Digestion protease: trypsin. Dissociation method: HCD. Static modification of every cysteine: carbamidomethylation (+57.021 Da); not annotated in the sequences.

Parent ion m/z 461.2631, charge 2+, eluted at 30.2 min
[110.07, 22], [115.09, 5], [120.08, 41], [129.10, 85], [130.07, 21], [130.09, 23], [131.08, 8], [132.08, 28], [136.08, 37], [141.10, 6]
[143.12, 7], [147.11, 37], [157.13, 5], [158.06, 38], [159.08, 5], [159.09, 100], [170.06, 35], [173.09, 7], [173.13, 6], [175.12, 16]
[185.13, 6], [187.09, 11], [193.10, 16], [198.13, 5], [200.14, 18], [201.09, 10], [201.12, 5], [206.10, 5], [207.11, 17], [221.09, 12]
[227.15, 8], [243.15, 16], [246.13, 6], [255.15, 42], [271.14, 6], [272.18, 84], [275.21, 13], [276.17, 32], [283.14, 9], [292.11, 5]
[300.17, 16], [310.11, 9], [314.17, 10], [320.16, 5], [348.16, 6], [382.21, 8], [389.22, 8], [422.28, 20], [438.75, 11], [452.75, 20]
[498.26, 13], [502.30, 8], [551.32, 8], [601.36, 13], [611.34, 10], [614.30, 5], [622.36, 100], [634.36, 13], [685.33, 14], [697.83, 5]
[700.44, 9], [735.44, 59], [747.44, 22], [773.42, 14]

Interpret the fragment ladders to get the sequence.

The 2+ precursor at m/z 461.2631 corresponds to a neutral mass of 920.512 Da.

y ions in order from the C-terminus, measured from water plus a proton (19.018):
y1 147.11: +128.09 = K
y2 275.21: +128.10 = K
y3 422.28: +147.07 = F
y4 551.32: +129.04 = E
y5 622.36: +71.04 = A
y6 735.44: +113.08 = L/I
Delta (MH+ - last y): 186.08 = W

Answer: the peptide is WLAEFKK, with calculated mass 920.512 Da. These steps cannot tell L from I.

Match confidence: high, 99%
Interpreted peaks:
imm F 120.08
y1-H2O 129.10
y1-NH3 130.09
y1 147.11
int LA-CO 157.13
imm W 159.09
int AE-CO 173.09
int LA 185.13
int AE 201.09
a2 272.18
y2 275.21
int FK 276.17
b2 300.17
int LAE 314.17
int AEF 348.16
y3 422.28
parent-NH3^2+ 452.75
y4 551.32
y5 622.36
y6 735.44